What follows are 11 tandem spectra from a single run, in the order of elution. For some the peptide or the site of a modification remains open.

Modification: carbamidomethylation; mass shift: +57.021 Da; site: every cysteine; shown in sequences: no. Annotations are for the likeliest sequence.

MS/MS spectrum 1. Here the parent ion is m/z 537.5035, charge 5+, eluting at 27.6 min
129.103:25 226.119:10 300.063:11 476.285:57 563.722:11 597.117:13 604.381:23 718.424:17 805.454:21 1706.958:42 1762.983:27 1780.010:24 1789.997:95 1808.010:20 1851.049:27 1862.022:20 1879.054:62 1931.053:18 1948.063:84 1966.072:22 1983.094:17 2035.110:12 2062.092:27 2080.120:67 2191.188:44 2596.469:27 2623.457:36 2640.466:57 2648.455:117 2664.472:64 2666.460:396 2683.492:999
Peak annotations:
- y4, 476.285
- y5, 604.381
- y6, 718.424
- y7, 805.454
- b13, 1706.958
- b14, 1808.010
- b15, 1879.054
- b16, 1966.072
- b17, 2080.120
- b14-H2O, 1789.997
- b15-NH3, 1862.022
- b16-H2O, 1948.063
- b17-H2O, 2062.092
- b18-NH3, 2191.188
- a14, 1780.010
- a15, 1851.049
- parent, 2683.492
Best candidate: VQRLTYRRRLSYNTASNKTRLS [probable]
PTMs: none
Mass error: +0.8 ppm
Explained intensity: 66%
Stretches of unproven order: V1-N13, T19-S22

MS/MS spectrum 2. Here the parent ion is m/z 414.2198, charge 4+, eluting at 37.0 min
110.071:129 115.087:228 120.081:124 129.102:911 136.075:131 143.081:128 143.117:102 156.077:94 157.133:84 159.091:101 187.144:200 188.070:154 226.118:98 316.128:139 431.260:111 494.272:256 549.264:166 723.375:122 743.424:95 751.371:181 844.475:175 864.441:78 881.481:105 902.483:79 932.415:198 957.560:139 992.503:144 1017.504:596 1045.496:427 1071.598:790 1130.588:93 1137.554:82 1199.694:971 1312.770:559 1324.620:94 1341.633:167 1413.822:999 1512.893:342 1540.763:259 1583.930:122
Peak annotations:
- y4, 549.264
- y11, 1341.633
- y13, 1540.763
- b7, 751.371
- b8, 864.441
- b9, 992.503
- y2-H2O, 316.128
- y9-H2O, 1137.554
- y11-NH3, 1324.620
- a2, 157.133
- a7, 723.375
- imm H, 110.071
- imm W, 159.091
Best candidate: LAKEGDHLQISKEW [probable]
PTMs: none
Mass error: -1.3 ppm
Explained intensity: 18%
Stretches of unproven order: A2-K3, E4-H7, S11-W14
Further peaks fit a co-eluting peptide: AAVTLKNLTGLNQRR/4 at m/z 414.50, with b2 143.081, y6 743.424, y9 1071.598, y10 1199.694, y11 1312.770, y12 1413.822, y13 1512.893, y14 1583.930

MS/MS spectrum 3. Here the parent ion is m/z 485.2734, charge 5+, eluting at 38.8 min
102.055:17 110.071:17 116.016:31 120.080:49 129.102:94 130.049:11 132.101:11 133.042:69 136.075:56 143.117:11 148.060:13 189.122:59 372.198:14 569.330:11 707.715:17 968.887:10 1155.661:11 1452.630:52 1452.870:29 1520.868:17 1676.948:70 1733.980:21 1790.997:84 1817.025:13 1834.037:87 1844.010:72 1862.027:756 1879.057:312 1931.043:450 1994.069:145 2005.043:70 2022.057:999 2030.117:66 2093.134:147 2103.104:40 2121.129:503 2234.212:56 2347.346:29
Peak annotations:
- y2, 189.122
- b12, 1520.868
- b14, 1676.948
- b15, 1733.980
- b16, 1790.997
- b17, 1862.027
- b18, 2022.057
- b19, 2121.129
- b19^3+, 707.715
- b20, 2234.212
- b17-H2O, 1844.010
- b18-NH3, 2005.043
- b19-H2O, 2103.104
- a17, 1834.037
- a18, 1994.069
- a19, 2093.134
- imm E, 102.055
- imm F, 120.080
- imm C(cam), 133.042
Best candidate: KFFSRRAEEKIKGVGGACVLVA [probable]
PTMs: only the fixed ones
Mass error: -0.4 ppm
Explained intensity: 73%
Stretches of unproven order: K1-K12, G13-V14, V21-A22

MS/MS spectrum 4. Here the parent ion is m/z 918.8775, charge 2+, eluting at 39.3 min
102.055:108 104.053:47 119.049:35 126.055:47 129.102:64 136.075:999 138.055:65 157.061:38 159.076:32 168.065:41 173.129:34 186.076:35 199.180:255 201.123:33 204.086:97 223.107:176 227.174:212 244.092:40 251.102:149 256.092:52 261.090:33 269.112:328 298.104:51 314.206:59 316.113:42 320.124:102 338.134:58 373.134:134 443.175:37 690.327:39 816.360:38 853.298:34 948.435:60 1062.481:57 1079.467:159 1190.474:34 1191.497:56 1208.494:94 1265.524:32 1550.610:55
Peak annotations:
- y2, 269.112
- y4, 443.175
- b2, 227.174
- b3, 314.206
- b7, 690.327
- b11, 1079.467
- b12, 1208.494
- b13, 1265.524
- y2-H2O, 251.102
- y3-H2O, 338.134
- b16-H2O, 1550.610
- a2, 199.180
- IS-CO internal, 173.129
- IS internal, 201.123
- ME internal, 261.090
- EGE-H2O internal, 298.104
- EGE internal, 316.113
- imm E, 102.055
- imm M, 104.053
- imm Y, 136.075
Best candidate: IISSSSDGSNMEGESSYS [confident]
PTMs: none
Mass error: +2.0 ppm
Explained intensity: 70%
Stretches of unproven order: S4-D7, G8-M11, Y17-S18

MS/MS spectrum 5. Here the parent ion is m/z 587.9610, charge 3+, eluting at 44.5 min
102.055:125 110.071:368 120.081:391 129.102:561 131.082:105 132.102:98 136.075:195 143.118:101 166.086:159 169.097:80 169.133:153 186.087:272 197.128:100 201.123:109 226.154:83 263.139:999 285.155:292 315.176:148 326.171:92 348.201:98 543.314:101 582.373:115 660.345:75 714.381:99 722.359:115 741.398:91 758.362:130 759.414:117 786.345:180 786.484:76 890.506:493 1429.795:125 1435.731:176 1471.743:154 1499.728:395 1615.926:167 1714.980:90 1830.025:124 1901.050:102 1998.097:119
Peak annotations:
- y1, 166.086
- y2, 263.139
- b6, 786.345
- b12, 1499.728
- b6-CH4SO, 722.359
- b12-CH4SO, 1435.731
- a6, 758.362
- a12, 1471.743
- PVE internal, 326.171
- PKYPVE internal, 714.381
- imm E, 102.055
- imm H, 110.071
- imm F, 120.081
- imm Y, 136.075
Best candidate: HKEM[Oxidation]PFPKYPVEPF [possible]

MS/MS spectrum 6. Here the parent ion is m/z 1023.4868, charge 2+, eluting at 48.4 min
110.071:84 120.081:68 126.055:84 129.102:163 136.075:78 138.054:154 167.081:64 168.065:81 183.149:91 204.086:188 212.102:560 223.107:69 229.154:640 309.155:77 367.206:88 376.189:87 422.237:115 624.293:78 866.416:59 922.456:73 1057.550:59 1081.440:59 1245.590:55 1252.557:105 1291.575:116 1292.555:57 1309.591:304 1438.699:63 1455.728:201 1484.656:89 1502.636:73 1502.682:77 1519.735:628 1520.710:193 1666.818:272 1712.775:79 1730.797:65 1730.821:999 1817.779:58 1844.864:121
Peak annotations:
- y2, 229.154
- y3, 376.189
- y8, 922.456
- y11, 1252.557
- y12, 1309.591
- y14, 1519.735
- y16, 1730.821
- b6, 624.293
- y12-CH4SO, 1245.590
- y12-H2O, 1291.575
- y12-NH3, 1292.555
- y14-CH4SO, 1455.728
- y14-NH3, 1502.682
- y16-CH4SO, 1666.818
- PN internal, 212.102
- PNP internal, 309.155
- IPNP internal, 422.237
Best candidate: SDIPNPIGSENSEKTTM[Oxidation]PL [probable]
PTMs: oxidation on M17
Mass error: -1.6 ppm
Explained intensity: 68%
Stretches of unproven order: S1-I3, P4-N5, S9-N11, S12-T16, P18-L19

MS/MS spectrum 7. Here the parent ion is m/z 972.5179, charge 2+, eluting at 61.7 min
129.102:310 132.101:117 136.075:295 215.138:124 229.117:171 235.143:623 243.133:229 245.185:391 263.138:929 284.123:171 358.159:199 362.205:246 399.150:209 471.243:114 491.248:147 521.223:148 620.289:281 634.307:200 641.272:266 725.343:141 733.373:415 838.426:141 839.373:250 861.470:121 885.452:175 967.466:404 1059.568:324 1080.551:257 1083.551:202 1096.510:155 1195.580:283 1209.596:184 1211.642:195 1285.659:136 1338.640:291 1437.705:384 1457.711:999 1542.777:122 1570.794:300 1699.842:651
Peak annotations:
- y1, 132.101
- y2, 245.185
- y8, 885.452
- y10, 1083.551
- y11, 1211.642
- b2, 263.138
- b3, 362.205
- b4, 491.248
- b5, 620.289
- b6, 733.373
- b7, 861.470
- b9, 1059.568
- b11, 1285.659
- b13, 1457.711
- b14, 1570.794
- b15, 1699.842
- a2, 235.143
- EL-CO internal, 215.138
- VE internal, 229.117
- EL internal, 243.133
- PEG internal, 284.123
- VEE internal, 358.159
- PEGD internal, 399.150
- VEEL internal, 471.243
- YVEE internal, 521.223
- PEGDLE internal, 641.272
- imm Y, 136.075
Best candidate: VYVEELKPTPEGDLEIL [confident]
PTMs: none
Mass error: +3.8 ppm
Explained intensity: 72%
Stretches of unproven order: V1-Y2, P8-T9, P10-E11, G12-D13

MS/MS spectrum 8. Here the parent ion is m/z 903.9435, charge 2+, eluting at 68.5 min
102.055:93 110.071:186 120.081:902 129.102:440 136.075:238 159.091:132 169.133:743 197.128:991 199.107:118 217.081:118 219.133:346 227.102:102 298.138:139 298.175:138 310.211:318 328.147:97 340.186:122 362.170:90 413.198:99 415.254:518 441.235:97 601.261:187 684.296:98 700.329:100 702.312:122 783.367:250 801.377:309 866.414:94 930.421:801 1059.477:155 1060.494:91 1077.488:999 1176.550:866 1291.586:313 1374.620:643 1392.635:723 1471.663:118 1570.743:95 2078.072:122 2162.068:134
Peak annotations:
- y2, 219.133
- y4, 415.254
- b2, 199.107
- b3, 328.147
- b4, 441.235
- b5, 601.261
- b6, 702.312
- b7, 801.377
- b8, 930.421
- b9, 1077.488
- b10, 1176.550
- b11, 1291.586
- b12, 1392.635
- b6-H2O, 684.296
- b7-H2O, 783.367
- b9-H2O, 1059.477
- b12-H2O, 1374.620
- b13-H2O, 1471.663
- b14-H2O, 1570.743
- PV-CO internal, 169.133
- PV internal, 197.128
- DT internal, 217.081
- PE internal, 227.102
- TPV internal, 298.175
- PVI internal, 310.211
- PEL internal, 340.186
- FVD internal, 362.170
- PELCTV internal, 700.329
- imm E, 102.055
- imm F, 120.081
Best candidate: TPELCTVEFVDTPVIS [confident]
PTMs: only the fixed ones
Mass error: -1.8 ppm
Explained intensity: 86%
Stretches of unproven order: T1-P2, P13-V14, I15-S16

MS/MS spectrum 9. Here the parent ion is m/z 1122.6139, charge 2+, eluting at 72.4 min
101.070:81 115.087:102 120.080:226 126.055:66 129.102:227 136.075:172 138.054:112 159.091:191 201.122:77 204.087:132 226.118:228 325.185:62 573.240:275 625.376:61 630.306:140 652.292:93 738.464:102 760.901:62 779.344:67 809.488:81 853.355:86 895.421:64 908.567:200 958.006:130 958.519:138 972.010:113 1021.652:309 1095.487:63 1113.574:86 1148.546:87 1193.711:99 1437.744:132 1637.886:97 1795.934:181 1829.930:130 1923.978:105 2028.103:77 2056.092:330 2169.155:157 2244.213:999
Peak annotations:
- b6, 625.376
- b7, 738.464
- b8, 809.488
- b9, 908.567
- b10, 1021.652
- b12, 1193.711
- b14, 1437.744
- b16, 1637.886
- b18, 1795.934
- b19^2+, 972.010
- b20, 2056.092
- b21, 2169.155
- y11-H2O, 1148.546
- b15-H2O^2+, 760.901
- a20, 2028.103
- parent, 2244.213
- imm F, 120.080
Best candidate: [Acetyl]-AGRGKLIAVIGDEDTVTGFLLG [confident]
PTMs: acetylation on the N-terminus
Mass error: -1.3 ppm
Explained intensity: 54%
Stretches of unproven order: A1-L6, G11-D12, E13-D14, T15-V16, T17-G18

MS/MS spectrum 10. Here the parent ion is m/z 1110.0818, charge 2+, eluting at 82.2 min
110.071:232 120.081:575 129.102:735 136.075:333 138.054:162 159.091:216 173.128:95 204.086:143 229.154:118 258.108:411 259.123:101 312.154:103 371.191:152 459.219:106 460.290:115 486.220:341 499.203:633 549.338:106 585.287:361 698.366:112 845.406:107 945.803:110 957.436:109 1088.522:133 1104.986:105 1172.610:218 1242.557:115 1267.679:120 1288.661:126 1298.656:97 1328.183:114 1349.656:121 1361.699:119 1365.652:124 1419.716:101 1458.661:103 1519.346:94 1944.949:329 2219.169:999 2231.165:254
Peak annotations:
- y5, 549.338
- b3, 258.108
- b4, 371.191
- b5, 486.220
- b6, 585.287
- b7, 698.366
- b13, 1458.661
- parent, 2219.169
- KFLA internal, 460.290
- imm F, 120.081
Best candidate: [Acetyl]-SGALDVLQMKEEDVLKFLAA [probable]
PTMs: acetylation on the N-terminus
Mass error: -2.9 ppm
Explained intensity: 37%
Stretches of unproven order: S1-A3, Q8-D13, V14-L15, K16-A20

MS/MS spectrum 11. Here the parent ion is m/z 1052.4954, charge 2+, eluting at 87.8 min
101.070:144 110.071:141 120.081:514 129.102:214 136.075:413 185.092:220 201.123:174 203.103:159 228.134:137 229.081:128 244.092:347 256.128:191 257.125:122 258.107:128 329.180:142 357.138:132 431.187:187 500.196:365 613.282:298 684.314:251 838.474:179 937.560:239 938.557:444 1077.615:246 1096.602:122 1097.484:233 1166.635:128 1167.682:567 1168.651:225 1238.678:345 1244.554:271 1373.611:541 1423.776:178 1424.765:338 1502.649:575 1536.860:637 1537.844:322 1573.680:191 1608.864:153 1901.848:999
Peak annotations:
- b2, 185.092
- b3, 256.128
- b5, 500.196
- b6, 613.282
- b7, 684.314
- b10, 1097.484
- b11, 1244.554
- b12, 1373.611
- b13, 1502.649
- b14, 1573.680
- b17, 1901.848
- a3, 228.134
- AAD internal, 258.107
- TNL internal, 329.180
- imm H, 110.071
- imm F, 120.081
Best candidate: [Acetyl]-AAADELAFHEFEEATNLLA [confident]
PTMs: acetylation on the N-terminus
Mass error: -1.6 ppm
Explained intensity: 46%
Stretches of unproven order: A1-A2, D4-E5, F8-E10, T15-L17, L18-A19

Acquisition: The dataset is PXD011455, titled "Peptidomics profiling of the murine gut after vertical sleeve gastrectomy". Sample origin: Mus musculus. Recorded for this sample: extract: 80% acetonitrile supernatant, HLB solid phase extraction, reduced and alkylated peptides. Note that the peptides were measured with no protease digestion. Spectra were acquired on Q Exactive.